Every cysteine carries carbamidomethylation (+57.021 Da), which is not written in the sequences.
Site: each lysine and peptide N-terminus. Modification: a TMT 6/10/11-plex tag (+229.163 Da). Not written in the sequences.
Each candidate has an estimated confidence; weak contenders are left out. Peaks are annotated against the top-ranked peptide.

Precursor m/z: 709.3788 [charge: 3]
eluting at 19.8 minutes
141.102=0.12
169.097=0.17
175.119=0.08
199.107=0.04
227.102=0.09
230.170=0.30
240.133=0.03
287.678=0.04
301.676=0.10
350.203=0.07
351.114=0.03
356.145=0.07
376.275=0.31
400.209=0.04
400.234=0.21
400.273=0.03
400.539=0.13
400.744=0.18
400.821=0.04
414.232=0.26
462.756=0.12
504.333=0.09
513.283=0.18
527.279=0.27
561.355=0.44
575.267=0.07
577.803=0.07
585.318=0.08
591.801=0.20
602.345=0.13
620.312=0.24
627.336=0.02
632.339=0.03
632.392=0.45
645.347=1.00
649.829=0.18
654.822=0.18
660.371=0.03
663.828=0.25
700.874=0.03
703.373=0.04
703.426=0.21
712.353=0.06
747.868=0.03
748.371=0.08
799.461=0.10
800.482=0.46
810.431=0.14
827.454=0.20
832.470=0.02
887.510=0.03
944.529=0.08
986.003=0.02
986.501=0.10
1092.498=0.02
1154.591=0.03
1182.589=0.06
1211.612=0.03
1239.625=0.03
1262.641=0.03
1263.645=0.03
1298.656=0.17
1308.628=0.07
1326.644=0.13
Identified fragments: 800.482 [y6] | 632.392 [y4] | 561.355 [y3] | 376.275 [y1] | 230.170 [intact tag] | 527.279 [b7^2+] | 414.232 [b5^2+] | 663.828 [b10^2+] | 620.312 [b9^2+] | 703.426 [y5] | 827.454 [b5] | 591.801 [b8^2+] | 654.822 [b10-18^2+] | 400.744 [y6^2+] | 169.097 [int. PA] | 1298.656 [a10] | 810.431 [b5-17] | 602.345 [b3] | 1326.644 [b10] | 462.756 [b6^2+] | 141.102 [int. PA-28] | 799.461 [a5] | 301.676 [b3^2+] | 227.102 [int. EP] | 504.333 [y2] | 585.318 [b3-17] | 944.529 [y8] | 356.145 [int. PEE] | 350.203 [b4^2+] | 1308.628 [b10-18] | 712.353 [b11^2+] | 1182.589 [b8] | 703.373 [precursor-18^3+] | 199.107 [int. EP-28] | 887.510 [y7] | 1154.591 [a8] | 747.868 [b12^2+] | 240.133 [int. PAA] | 1239.625 [b9] | 1211.612 [a9]
Top hit: RSEPQPEEGSPAAGQK
Estimated confidence: 0.99
Mods: only the fixed ones | Molecular formula: C84[13C]8H150N24[15N]2O31 | Calculated mass: 2125.1169 Da | Error: -1.1 ppm | Matched intensity: 71% | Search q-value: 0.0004 | Protein match: DNA (cytosine-5)-methyltransferase 3A (Dnmt3a, Q1LZ53) | Organism: Rattus norvegicus | Order not shown by the fragments: R1-E3

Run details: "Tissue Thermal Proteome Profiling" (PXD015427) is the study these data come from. Organism(s): Rattus norvegicus. Digestion was done with trypsin. Instrument and fragmentation method: Q Exactive, HCD.